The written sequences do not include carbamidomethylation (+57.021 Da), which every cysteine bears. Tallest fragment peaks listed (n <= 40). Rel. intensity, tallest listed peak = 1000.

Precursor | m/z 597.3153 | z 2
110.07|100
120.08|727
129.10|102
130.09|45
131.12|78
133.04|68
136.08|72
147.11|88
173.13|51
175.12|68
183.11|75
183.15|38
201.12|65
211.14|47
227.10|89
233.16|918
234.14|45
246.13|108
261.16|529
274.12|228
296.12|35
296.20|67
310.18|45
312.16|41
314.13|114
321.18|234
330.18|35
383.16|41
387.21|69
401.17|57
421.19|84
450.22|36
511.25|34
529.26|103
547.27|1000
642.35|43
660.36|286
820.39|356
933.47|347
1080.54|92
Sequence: IFLCLPESSK
Posterior probability: 0.99
Formula: C54H88N12O16S | Monoisotopic mass: 1192.6162 Da | Explained intensity: 88% | Bonds covered: 9 of 9 | Neutral mass: 1192.616 Da
Fragment assignments: immonium F (120.08), y1-H2O (129.10), y1-NH3 (130.09), immonium C(cam) (133.04), y1 (147.11), internal-LP-CO (183.15), internal-LP (211.14), internal-PE (227.10), a2 (233.16), y2 (234.14), internal-LC-CO (246.13), b2 (261.16), internal-LC (274.12), internal-PES-H2O (296.12), internal-PES (314.13), y3 (321.18), internal-LCL (387.21), internal-PESS (401.17), internal-FLC (421.19), y4 (450.22), y5-H2O (529.26), y5 (547.27), y6-H2O (642.35), y6 (660.36), y7 (820.39), y8 (933.47), y9 (1080.54)

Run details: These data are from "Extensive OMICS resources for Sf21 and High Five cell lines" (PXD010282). Species listed for the study: Spodoptera frugiperda and Trichoplusia ni. Conditions of this sample: strain: Sf21; material: cells; extract: tryptic peptides, high pH reversed-phase prefractionated; method: MaxQuant Andromeda peak list, HCD FTMS. enzyme=trypsin. Charge deconvolution was applied to those fragments whose charge was readable.